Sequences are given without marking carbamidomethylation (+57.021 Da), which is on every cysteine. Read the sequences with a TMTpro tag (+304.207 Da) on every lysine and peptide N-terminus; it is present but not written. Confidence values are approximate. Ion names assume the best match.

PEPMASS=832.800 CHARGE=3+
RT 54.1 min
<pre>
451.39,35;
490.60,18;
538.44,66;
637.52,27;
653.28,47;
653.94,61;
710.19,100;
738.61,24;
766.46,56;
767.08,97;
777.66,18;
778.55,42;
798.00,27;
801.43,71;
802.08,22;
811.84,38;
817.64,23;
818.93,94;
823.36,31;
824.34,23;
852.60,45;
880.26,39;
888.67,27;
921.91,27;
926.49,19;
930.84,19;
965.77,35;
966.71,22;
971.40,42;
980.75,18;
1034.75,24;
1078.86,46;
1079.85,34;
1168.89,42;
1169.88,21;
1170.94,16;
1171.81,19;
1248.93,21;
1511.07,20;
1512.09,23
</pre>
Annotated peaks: 451.39 = y(1) +K, 538.44 = y(2) +S, 637.52 = y(3) +V, 738.61 = y(4) +T, 852.60 = y(5) +N, 965.77 = y(6) +L, 1078.86 = y(7) +I, 926.49 = b(6), 653.28 = b(9)^2 +QNH, 710.19 = b(10)^2 +I, 766.46 = b(11)^2 +I, 823.36 = b(12)^2 +L, 880.26 = b(13)^2 +N, 930.84 = b(14)^2 +T, 921.91 = b(14)-18^2 or b(14)-17^2, 966.71 = y(6)+i, 1079.85 = y(7)+i
Putative peptide: GGTQYDQNHIILNTVSK [very high, 99%]
PTMs: only the fixed ones | Formula: C97[13C]14H180N26[15N]4O34 | Calculated monoisotopic mass: 2495.3629 Da | Intensity explained: 45% | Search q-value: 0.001 | From protein: Beta/gamma crystallin domain-containing protein 1 (CRYBG1, Q9Y4K1) | Organism: Homo sapiens | Neutral mass: 2495.378 Da | Residues the ladder does not order: G1-D6, Q7-H9

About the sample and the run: Organism of origin: Homo sapiens. Sample conditions: strain: Ramos; material: cells. Enzymatic digestion was performed using trypsin. MS/MS fragmentation: CID. Low-resolution MS/MS; allow 0.5 m/z on fragment masses.